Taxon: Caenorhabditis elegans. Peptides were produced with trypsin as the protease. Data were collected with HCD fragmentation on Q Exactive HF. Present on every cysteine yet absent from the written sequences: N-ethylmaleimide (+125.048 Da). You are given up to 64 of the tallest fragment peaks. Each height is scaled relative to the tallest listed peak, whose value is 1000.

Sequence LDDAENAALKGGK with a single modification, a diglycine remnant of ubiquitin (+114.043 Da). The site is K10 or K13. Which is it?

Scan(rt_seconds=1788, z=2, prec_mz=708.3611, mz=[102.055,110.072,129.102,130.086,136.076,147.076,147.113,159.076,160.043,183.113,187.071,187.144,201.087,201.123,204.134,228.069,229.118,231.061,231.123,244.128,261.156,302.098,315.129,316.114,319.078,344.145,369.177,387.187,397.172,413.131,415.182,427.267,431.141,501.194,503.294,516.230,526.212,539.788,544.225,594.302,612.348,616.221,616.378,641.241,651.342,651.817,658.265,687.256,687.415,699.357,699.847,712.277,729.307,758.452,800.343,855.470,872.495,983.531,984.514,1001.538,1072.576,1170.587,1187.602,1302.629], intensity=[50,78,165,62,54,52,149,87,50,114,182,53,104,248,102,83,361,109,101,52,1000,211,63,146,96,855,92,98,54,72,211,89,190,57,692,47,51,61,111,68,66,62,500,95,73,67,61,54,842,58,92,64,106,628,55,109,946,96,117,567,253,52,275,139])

The peptide is LDDAENAALK[+114.0429]GGK, with the modification on K10. A modification at K10 accounts for y1 at 147.113 and y2 at 204.134, whereas one at K13 does not.

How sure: 0.99
Fragment ions: y1 147.113 | y2 204.134 | y3 261.156 | y4 503.294 | y5 616.378 | y6 687.415 | y7 758.452 | y8 872.495 | y9 1001.538 | y10 1072.576 | y11 1187.602 | y11++ 594.302 | y12 1302.629 | y12++ 651.817 | b2 229.118 | b3 344.145 | b4 415.182 | b5 544.225 | b6 658.265 | b7 729.307 | b8 800.343 | y1-H2O 129.102 | y1-NH3 130.086 | y3-NH3 244.128 | y8-NH3 855.470 | y9-H2O 983.531 | y9-NH3 984.514 | b4-H2O 397.172 | b5-H2O 526.212 | b6-NH3 641.241 | b7-NH3 712.277 | a2 201.123 | a4 387.187 | a5 516.230 | parent-H2O++ 699.357 | parent-NH3++ 699.847 | DA-CO internal 159.076 | DA internal 187.071 | AE internal 201.087 | DD internal 231.061 | DDA internal 302.098 | AEN internal 315.129 | DAE internal 316.114 | ALK[+114.0429] internal 427.267 | DDAE internal 431.141 | imm(E) 102.055